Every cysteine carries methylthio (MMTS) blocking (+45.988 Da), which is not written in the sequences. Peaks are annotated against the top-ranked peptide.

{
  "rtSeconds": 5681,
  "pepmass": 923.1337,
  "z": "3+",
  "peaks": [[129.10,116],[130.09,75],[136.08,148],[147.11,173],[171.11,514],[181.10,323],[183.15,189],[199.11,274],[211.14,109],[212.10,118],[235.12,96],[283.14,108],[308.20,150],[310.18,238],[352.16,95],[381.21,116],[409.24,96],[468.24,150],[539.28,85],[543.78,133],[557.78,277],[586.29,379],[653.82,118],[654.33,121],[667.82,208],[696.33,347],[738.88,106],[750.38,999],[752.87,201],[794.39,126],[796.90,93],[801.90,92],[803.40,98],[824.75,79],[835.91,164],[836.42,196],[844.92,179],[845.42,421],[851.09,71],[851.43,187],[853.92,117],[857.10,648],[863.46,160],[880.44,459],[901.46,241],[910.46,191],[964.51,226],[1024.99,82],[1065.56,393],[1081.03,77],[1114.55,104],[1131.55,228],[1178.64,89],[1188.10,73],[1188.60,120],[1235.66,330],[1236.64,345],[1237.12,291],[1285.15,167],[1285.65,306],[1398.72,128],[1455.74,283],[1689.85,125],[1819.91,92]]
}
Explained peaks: 750.38 is y_7; 857.10 is y_24+++; 171.11 is a_2; 845.42 is y_16++; 1065.56 is y_10; 1235.66 is y_12; 181.10 is b_2-H2O; 1285.65 is y_24++ 13C; 1455.74 is y_14; 199.11 is b_2; 310.18 is y_2; 1131.55 is y_21++; 964.51 is y_9; 183.15 is int(PI-CO); 147.11 is y_1; 1285.15 is y_24++; 863.46 is y_8; 468.24 is y_4; 308.20 is int(PPI); 136.08 is immonium Y; 1398.72 is y_13; 1689.85 is y_16; 1188.60 is y_22++ 13C; 212.10 is int(PN); 381.21 is y_3; 129.10 is y_1-H2O; 211.14 is int(PI); 283.14 is int(PNA); 409.24 is int(TPPI); 235.12 is int(PH); 796.90 is y_15++; 1178.64 is y_11; 539.28 is y_5; 824.75 is y_23+++; 1081.03 is y_20++; 130.09 is y_1-NH3; 1188.10 is y_22++
Likeliest peptide: PTPPITLNDEPHGYGLTTLPNASAYK
Estimated confidence: 0.99
Modifications: none
Calculated mass: 2766.3865 Da
Backbone bonds with an ion: 20 of 25
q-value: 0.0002
Protein: Uncharacterized protein (AXG93_163s1270, A0A176VCA7)
Specificity: one end was not made by the enzyme
Order not shown by the fragments: P1-T2, L7-E10, P20-N21

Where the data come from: The material is from Marchantia polymorpha. Cleaved with trypsin. The mass spectrometer used was Orbitrap Exploris 480, with HCD as the fragmentation method.